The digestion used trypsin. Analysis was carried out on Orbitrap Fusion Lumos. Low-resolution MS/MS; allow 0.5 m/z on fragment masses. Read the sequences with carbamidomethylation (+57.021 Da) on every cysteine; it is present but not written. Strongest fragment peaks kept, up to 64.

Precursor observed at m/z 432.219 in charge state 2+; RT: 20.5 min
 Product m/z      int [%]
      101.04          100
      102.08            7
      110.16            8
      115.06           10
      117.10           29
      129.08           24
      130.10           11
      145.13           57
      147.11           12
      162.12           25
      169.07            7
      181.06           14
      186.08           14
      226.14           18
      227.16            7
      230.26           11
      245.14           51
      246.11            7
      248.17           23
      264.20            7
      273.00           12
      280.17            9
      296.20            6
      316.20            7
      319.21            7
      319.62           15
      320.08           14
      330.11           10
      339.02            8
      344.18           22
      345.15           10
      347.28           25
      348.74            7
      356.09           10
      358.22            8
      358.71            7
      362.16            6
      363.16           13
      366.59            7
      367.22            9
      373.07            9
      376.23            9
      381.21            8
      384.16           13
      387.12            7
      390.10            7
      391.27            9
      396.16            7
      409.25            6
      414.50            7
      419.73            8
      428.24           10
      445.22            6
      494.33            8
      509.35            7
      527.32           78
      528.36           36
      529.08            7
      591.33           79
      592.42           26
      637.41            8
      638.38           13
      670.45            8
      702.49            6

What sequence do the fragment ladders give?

Precursor neutral mass is 862.423 Da (m/z 432.219, charge state 2+).

y series, read from the C-terminus, starting from water plus a proton (19.018):
y1 147.11: +128.09 = K/Q
y2 248.17: +101.06 = T
y3 347.28: +99.11 = V
y4 494.33: +147.05 = possibly F, or M(+15.99)
y5 591.33: +97.00 = P
What remains between the final y ion and the whole peptide (MH+)? 272.10 = residues left unassigned

b series, N-terminal end first, starting from the mass of a proton (1.007):
b2 145.13: +144.12 = tentatively G + S, order unknown
b3 273.00: +127.87 = K/Q

Combined: <144.12>(K/Q)P<147.05>VT(K/Q). These steps give only the mass of each gap.

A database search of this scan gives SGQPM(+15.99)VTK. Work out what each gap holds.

144.12 = SG (calculated 144.053)
147.05 = M(+15.99) (calculated 147.035)
The whole peptide comes to 862.422 Da, against 862.423 measured.

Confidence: very high
Fragment ions: y1 147.11, y2 248.17, y3 347.28, y4 494.33, y5 591.33, y5++ 296.20, b2 145.13, b3 273.00, y1-H2O 129.08, a2 117.10, a3 245.14, y5 isotope 592.42